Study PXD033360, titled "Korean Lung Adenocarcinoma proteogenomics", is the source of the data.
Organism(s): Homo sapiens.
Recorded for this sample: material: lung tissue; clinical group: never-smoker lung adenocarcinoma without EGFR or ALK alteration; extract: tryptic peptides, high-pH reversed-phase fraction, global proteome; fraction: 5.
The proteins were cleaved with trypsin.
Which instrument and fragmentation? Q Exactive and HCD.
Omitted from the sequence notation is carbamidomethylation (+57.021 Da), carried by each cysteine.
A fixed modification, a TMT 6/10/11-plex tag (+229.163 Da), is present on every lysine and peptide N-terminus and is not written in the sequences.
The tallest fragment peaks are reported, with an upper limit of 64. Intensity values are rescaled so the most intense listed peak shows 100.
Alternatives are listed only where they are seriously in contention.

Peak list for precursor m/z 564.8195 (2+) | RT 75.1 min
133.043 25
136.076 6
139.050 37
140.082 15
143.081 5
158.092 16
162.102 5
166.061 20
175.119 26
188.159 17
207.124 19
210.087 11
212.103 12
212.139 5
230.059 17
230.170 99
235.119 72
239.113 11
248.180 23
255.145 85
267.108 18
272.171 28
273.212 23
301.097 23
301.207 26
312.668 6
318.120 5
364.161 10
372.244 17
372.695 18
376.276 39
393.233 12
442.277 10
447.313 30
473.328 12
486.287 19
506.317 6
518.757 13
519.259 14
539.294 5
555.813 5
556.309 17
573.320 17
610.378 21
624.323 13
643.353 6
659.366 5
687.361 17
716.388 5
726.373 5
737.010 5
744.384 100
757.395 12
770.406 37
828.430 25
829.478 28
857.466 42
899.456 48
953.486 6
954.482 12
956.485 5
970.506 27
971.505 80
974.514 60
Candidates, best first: {"AANSNGLPR": "firm, 99%"}
Molecular formula: C44[13C]4H82N15[15N]O15 | From protein: SH3 domain-binding protein 4 (SH3BP4, Q9P0V3) | Residues: 8-16 | Taxon: Homo sapiens | Order not shown by the fragments: none
Assignments:
* 175.12 = y1 +R
* 272.17 = y2 +P
* 442.28 = y4 +GL
* 643.35 = y6 +SN
* 757.40 = y7 +N
* 828.43 = y8 +A
* 301.21 = b1 +A
* 372.24 = b2 +A
* 486.29 = b3 +N
* 573.32 = b4 +S
* 687.36 = b5 +N
* 744.38 = b6 +G
* 857.47 = b7 +L
* 158.09 = y1-NH3
* 255.15 = y2-NH3
* 539.29 = y5-NH3
* 726.37 = b6-H2O
* 273.21 = a1
* 659.37 = a5
* 716.39 = a6
* 829.48 = a7
* 555.81 = precursor-H2O++
* 556.31 = precursor-NH3++
* 230.17 = cleaved tag